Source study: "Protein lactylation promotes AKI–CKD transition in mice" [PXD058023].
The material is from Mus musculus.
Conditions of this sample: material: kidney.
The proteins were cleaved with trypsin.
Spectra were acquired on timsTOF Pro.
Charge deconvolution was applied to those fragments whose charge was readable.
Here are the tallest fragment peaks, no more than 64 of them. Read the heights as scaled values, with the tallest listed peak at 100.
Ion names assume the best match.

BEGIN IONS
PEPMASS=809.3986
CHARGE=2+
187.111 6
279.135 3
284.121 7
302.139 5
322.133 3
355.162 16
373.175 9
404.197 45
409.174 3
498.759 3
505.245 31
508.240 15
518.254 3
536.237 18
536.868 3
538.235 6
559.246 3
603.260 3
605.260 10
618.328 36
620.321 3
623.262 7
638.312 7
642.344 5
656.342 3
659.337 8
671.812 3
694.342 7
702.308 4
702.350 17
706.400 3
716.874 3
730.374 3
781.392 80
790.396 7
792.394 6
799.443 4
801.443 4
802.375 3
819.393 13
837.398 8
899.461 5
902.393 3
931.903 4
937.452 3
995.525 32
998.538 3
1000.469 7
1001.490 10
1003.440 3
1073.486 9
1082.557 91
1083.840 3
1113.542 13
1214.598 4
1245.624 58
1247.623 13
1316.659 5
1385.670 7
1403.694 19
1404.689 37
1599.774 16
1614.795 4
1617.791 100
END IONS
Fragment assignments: 404.197 y3; 505.245 y4; 618.328 y5; 781.392 y6; 995.525 y7; 1082.557 y8; 1245.624 y9; 1316.659 y10; 1403.694 y11; 702.350 y11 2+; 302.139 b3; 373.175 b4; 536.237 b5; 623.262 b6; 837.398 b7; 1000.469 b8; 1113.542 b9; 1214.598 b10; 1385.670 y11-H2O; 284.121 b3-H2O; 355.162 b4-H2O; 605.260 b6-H2O; 819.393 b7-H2O; 187.111 a2; 508.240 a5; 1617.791 precursor; 409.174 int. SAYS; 538.235 int. YLTC[Carbamidomethyl]
Candidate: DVSAYSK[hydroxyisobutyryl]YLTC[Carbamidomethyl]PK
Certainty: 0.90
Chemical formula: C72H112N16O24S
Precursor mass error: +4.3 ppm
Species: Mus musculus
Order not shown by the fragments: D1-V2, C11-K13